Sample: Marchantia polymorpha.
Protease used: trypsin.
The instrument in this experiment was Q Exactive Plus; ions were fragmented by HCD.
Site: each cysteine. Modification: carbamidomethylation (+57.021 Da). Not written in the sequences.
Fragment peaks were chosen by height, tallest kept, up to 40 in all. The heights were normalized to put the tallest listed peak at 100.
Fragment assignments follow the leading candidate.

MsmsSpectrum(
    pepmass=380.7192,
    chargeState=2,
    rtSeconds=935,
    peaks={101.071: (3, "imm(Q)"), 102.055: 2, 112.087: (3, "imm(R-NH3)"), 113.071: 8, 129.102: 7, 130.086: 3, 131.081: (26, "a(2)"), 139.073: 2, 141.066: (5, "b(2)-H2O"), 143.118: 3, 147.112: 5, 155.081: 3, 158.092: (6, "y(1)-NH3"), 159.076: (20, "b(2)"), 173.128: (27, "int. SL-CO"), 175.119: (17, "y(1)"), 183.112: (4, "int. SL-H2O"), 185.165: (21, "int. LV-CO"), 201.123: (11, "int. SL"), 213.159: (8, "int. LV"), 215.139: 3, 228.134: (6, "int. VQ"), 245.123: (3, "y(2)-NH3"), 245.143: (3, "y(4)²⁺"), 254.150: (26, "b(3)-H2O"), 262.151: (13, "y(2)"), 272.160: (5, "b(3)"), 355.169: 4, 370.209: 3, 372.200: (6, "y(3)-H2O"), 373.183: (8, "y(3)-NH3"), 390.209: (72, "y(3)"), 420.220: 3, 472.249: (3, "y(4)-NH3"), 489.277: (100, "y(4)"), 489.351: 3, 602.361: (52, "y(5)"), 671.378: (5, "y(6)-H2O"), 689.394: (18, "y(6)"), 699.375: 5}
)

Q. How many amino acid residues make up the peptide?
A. Peptide length = 7 residues.

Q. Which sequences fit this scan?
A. ASLVQSR (99%)

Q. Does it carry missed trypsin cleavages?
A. It has none.

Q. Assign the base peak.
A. mz=489.277; ion=y(4); description=the last 4 residues (VQSR), charge 1+

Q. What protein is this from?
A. DIS3-like exonuclease 1 (AXG93_1762s1090, A0A176W9C6), residues 143 to 149; number of other genes with the same peptide: 3.

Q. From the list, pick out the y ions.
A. y1, y2, y3, y4, y5 and y6.